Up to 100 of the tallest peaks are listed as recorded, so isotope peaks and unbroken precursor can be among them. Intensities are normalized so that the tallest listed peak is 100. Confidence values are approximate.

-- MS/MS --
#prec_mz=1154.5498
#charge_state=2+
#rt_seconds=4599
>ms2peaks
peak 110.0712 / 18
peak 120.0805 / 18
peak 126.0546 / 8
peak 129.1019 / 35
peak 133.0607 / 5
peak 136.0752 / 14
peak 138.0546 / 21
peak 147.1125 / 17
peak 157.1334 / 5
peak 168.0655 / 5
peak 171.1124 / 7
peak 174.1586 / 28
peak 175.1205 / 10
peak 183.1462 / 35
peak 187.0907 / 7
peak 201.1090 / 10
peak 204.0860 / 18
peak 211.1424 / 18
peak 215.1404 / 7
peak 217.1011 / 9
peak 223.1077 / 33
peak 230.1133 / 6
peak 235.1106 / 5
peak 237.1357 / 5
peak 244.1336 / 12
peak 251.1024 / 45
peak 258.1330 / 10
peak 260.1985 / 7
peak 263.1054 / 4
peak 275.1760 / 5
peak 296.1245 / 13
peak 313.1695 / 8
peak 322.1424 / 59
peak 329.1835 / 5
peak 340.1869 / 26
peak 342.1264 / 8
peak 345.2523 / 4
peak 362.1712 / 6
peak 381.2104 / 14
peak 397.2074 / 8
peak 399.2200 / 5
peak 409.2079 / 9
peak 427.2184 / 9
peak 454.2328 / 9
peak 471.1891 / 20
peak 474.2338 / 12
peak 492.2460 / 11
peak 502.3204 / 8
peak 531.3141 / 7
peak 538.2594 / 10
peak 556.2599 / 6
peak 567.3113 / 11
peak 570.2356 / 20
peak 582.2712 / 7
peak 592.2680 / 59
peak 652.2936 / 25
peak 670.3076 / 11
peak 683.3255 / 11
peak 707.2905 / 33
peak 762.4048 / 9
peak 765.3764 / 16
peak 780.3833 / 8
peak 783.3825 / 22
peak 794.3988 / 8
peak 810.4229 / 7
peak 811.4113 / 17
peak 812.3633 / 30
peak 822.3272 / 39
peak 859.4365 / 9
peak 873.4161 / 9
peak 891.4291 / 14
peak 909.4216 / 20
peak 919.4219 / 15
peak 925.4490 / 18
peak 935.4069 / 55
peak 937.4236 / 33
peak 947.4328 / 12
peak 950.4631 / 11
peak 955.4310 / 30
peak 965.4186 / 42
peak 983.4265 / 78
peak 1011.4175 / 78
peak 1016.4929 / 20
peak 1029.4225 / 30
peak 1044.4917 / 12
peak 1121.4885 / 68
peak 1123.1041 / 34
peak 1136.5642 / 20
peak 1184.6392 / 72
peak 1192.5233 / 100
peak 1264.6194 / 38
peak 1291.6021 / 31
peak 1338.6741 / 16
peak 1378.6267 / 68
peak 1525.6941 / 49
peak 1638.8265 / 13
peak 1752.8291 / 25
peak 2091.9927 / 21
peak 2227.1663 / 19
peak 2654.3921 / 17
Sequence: ESPIEGGLFSVAWLDDGEGSSR (0.90)
Modified residues: none; Elemental formula: C100H150N26O37; Calculated mass: 2307.0655 Da; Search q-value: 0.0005; Observed mass: 2307.085 Da
Matched peaks:
175.1205  y1+
592.2680  y6+
707.2905  y7+
822.3272  y8+
935.4069  y9+
1121.4885  y10+
1192.5233  y11+
1291.6021  y12+
1378.6267  y13+
1525.6941  y14+
1752.8291  y17+
2091.9927  y20+
427.2184  b4+
556.2599  b5+
670.3076  b7+
783.3825  b8+
296.1245  b3-H2O+
409.2079  b4-H2O+
538.2594  b5-H2O+
652.2936  b7-H2O+
765.3764  b8-H2O+
340.1869  int(PIE)
397.2074  int(PIEG)
454.2328  int(PIEGG)
567.3113  int(PIEGGL)
120.0805  immonium F

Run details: Enzymatic digestion was performed using trypsin.